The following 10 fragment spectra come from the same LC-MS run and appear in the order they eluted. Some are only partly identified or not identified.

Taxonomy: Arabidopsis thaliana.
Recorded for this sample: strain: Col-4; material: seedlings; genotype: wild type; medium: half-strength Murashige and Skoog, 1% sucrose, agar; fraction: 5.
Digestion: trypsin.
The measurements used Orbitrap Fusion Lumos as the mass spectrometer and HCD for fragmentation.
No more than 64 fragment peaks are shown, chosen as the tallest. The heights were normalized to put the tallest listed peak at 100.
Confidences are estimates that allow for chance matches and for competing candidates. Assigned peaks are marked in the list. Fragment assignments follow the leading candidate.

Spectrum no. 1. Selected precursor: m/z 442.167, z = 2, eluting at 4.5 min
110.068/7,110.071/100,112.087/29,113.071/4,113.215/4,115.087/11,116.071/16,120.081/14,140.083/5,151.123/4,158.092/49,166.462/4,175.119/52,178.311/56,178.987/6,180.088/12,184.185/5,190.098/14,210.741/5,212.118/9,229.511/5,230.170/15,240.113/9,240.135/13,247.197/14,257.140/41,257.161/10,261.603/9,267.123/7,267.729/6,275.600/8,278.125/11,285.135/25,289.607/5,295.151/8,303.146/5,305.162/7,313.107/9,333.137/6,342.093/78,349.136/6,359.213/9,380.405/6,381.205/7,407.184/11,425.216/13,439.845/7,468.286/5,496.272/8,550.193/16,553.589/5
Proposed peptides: unidentified
Measured neutral mass: 882.319 Da

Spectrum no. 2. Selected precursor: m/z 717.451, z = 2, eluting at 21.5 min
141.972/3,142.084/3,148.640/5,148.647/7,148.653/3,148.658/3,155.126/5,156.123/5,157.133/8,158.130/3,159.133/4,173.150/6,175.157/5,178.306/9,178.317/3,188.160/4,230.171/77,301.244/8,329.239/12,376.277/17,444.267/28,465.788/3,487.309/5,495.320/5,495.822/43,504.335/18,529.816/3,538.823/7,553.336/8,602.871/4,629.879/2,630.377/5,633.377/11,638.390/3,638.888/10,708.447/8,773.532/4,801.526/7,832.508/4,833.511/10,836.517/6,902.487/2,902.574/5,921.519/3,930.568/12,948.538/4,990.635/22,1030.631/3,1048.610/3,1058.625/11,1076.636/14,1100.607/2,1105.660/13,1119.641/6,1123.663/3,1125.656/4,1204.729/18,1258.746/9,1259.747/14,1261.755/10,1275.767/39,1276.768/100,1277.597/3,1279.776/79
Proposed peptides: no reliable match
Measured neutral mass: 1432.887 Da

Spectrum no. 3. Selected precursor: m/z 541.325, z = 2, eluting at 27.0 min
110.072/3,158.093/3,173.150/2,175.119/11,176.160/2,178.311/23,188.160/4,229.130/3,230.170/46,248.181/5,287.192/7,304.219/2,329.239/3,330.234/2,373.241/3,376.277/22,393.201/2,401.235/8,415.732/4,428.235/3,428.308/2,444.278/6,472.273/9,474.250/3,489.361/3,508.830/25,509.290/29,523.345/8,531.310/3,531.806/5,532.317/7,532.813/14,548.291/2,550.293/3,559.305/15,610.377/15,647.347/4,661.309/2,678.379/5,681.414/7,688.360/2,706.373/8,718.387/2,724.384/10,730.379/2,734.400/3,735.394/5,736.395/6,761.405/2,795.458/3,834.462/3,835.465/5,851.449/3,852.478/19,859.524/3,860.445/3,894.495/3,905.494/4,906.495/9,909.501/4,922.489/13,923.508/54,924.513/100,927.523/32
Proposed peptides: not identified
Measured neutral mass: 1080.635 Da

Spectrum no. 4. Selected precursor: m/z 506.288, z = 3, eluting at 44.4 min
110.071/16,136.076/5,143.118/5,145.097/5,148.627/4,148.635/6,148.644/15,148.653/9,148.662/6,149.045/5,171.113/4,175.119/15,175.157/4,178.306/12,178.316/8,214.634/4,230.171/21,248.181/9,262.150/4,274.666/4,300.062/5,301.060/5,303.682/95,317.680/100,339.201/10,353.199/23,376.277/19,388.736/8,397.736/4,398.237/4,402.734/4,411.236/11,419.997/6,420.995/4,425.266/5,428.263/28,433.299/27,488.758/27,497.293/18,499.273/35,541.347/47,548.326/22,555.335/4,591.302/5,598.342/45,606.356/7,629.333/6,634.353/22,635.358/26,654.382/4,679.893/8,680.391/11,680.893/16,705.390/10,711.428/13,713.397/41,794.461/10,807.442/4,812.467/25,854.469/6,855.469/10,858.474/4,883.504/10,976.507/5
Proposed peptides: none found
Measured neutral mass: 1515.842 Da

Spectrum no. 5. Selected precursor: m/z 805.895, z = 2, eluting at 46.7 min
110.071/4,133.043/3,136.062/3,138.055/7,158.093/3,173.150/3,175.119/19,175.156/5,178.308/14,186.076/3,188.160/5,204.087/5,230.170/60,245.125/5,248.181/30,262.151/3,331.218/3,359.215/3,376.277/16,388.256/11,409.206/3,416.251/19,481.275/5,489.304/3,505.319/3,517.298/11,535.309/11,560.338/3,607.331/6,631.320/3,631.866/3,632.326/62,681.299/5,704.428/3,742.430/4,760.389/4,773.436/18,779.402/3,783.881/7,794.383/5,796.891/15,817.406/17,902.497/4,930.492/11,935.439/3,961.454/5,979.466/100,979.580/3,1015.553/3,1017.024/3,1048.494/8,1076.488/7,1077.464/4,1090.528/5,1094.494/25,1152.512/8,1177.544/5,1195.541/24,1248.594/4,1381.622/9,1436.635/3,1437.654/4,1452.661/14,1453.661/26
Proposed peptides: no peptide assigned
Measured neutral mass: 1609.775 Da

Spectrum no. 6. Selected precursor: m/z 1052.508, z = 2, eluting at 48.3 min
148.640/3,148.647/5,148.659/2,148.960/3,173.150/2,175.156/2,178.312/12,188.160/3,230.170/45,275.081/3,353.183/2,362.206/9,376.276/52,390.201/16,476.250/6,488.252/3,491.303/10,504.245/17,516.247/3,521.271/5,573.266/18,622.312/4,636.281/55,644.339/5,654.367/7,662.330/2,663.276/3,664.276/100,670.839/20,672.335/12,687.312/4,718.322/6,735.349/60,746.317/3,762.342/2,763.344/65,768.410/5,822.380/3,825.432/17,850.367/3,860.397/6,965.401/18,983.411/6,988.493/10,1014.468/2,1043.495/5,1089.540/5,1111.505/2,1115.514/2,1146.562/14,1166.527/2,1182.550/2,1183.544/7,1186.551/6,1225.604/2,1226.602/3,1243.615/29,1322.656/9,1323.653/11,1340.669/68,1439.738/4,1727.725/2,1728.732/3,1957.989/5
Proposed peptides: none found
Measured neutral mass: 2103.001 Da
Several fragments fit a peptide of similar m/z: [TMT6plex]-C[Carbamidomethyl]NC[Carbamidomethyl]VPPGTYGNYDK[TMT6plex], charge 2, m/z 1052.01; its peaks: 376.276 y1; 491.303 y2; 504.245 b2; 654.367 y3; 664.276 b3; 763.344 b4; 768.410 y4; 825.432 y5; 860.397 b5; 988.493 y6; 1014.468 b7; 1089.540 y7; 1115.514 b8; 1146.562 y8; 1243.615 y9; 1340.669 y10; 1439.738 y11; 1727.725 b13

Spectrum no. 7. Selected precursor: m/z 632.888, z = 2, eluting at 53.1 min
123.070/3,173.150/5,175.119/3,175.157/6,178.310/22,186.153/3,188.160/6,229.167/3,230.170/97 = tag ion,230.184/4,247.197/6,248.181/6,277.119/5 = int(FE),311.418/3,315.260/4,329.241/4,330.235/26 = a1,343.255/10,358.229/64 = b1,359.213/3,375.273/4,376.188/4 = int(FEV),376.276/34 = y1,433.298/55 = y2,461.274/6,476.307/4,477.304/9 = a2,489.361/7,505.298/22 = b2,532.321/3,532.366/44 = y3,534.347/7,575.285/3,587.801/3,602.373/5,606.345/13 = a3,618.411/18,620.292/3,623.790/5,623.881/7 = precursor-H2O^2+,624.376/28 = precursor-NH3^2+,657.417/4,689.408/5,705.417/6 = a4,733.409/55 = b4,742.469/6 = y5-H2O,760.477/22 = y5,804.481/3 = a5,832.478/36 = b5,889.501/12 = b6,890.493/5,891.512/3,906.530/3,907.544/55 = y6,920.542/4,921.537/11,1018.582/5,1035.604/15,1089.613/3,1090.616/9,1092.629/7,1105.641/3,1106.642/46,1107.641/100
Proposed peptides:
#1 [TMT6plex]-QFEVVGK[TMT6plex] | 0.45
Measured neutral mass: 1263.761 Da

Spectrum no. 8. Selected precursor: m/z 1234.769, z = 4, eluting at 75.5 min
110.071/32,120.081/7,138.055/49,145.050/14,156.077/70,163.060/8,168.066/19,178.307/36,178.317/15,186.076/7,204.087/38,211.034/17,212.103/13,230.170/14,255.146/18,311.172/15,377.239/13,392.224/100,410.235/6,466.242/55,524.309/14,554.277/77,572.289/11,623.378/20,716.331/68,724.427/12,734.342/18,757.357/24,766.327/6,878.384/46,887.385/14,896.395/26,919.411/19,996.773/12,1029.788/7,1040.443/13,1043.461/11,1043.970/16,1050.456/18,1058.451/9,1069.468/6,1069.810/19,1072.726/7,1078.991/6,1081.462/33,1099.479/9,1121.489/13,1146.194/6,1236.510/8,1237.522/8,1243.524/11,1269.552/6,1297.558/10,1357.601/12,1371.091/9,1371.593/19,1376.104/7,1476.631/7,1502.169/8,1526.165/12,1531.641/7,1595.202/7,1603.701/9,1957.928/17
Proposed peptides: unidentified
Measured neutral mass: 4935.047 Da

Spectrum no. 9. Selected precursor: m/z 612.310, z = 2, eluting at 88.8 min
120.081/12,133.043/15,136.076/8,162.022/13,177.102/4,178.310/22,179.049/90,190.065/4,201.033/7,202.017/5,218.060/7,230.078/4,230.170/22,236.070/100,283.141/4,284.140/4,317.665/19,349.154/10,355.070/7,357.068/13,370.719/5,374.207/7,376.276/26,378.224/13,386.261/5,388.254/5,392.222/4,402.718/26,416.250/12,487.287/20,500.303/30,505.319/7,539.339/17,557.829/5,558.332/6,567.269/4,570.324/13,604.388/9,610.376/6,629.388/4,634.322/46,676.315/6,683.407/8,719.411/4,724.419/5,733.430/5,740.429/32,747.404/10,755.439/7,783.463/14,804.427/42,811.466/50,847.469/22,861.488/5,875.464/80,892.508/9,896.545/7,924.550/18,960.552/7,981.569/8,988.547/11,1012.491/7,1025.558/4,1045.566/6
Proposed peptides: no confident match
Measured neutral mass: 1222.605 Da

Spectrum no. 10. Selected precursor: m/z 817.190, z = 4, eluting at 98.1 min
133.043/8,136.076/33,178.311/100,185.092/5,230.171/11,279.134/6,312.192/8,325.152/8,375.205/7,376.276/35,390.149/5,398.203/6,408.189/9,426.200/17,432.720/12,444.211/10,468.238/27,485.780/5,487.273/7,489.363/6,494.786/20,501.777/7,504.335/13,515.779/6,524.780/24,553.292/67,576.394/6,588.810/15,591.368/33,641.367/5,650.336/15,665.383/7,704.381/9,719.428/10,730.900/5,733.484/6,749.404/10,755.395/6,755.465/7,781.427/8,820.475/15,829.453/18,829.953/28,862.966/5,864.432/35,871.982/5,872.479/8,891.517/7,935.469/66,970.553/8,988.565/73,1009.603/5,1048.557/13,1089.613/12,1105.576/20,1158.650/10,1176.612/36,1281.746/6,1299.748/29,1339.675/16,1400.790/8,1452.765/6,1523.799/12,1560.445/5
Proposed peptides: no reliable match
Measured neutral mass: 3264.731 Da